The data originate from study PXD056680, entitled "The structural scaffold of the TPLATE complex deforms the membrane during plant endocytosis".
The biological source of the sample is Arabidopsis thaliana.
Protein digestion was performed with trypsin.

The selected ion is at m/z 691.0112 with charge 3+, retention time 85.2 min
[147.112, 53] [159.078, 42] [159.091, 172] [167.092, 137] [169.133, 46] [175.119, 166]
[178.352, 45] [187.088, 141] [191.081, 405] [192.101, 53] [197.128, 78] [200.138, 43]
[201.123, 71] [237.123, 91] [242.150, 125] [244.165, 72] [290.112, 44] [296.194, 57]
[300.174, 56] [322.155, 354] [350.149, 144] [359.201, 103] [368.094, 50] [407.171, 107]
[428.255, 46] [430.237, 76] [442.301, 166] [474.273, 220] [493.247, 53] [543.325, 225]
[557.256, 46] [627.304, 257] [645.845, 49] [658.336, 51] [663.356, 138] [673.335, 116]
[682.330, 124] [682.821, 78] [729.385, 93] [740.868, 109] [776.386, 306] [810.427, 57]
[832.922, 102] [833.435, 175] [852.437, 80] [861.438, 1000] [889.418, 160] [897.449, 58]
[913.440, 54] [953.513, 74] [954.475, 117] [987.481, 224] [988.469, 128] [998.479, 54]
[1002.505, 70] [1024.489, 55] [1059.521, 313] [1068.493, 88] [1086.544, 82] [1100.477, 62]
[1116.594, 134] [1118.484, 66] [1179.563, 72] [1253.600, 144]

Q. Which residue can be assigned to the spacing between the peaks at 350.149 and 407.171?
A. Difference 57.022, in line with glycine (G) (residue mass 57.021).

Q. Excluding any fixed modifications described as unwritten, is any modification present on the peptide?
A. Yes, report carbamidomethylation on H8 and carbamidomethylation on C11.

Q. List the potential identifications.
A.
* YWGLAVQH[+57.0215]GIC[+57.0215]ADIAPSR - very likely, 90%

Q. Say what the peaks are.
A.
861.438 y16++
322.155 a2+
1059.521 y10+
776.386 y14++
627.304 y11++
543.325 y5+
159.091 imm W
175.119 y1+
889.418 y8+
1253.600 y11+
350.149 b2+
242.150 int(GLA)
682.330 y12-H2O++
954.475 y17++
740.868 y13++
407.171 b3+
359.201 y3+
832.922 y15++
729.385 y7+
852.437 y16-H2O++
682.821 y12-NH3++
430.237 y4+
1002.505 y9+
493.247 y9-NH3++